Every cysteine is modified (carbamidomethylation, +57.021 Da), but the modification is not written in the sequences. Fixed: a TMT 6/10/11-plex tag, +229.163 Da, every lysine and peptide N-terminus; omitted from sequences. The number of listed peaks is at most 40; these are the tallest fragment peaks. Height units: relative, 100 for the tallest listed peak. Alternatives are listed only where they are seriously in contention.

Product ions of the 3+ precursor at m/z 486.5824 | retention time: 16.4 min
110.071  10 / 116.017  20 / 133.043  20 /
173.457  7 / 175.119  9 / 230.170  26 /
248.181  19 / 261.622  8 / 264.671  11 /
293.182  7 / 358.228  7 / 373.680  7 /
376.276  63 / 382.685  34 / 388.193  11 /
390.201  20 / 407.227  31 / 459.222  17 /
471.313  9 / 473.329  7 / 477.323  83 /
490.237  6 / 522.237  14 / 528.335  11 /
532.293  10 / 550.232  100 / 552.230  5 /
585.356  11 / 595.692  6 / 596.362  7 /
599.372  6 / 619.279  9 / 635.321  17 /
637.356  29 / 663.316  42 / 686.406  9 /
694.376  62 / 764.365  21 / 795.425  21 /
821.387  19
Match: CCLTGCTK - 99%
Error: +0.8 ppm
Explained intensity: 64%
Cleavages seen: 7 of 7
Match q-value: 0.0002
Protein: Insulin-like peptide INSL6 (INSL6, Q9Y581)
Matched peaks: 376.276 y1, 477.323 y2, 637.356 y3, 694.376 y4, 795.425 y5, 390.201 b1, 550.232 b2, 663.316 b3, 764.365 b4, 821.387 b5, 522.237 a2, 635.321 a3, 133.043 imm C(cam), 230.170 intact tag

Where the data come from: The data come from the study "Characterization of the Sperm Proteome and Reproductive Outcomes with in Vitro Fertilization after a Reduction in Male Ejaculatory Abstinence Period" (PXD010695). The specimen is from Homo sapiens. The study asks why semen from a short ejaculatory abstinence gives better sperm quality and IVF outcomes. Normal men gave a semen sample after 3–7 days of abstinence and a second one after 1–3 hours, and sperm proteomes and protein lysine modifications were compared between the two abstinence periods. Conditions of this sample: material: sperm from semen; clinical group: normal. Protease: trypsin. These are HCD spectra acquired on Orbitrap Fusion.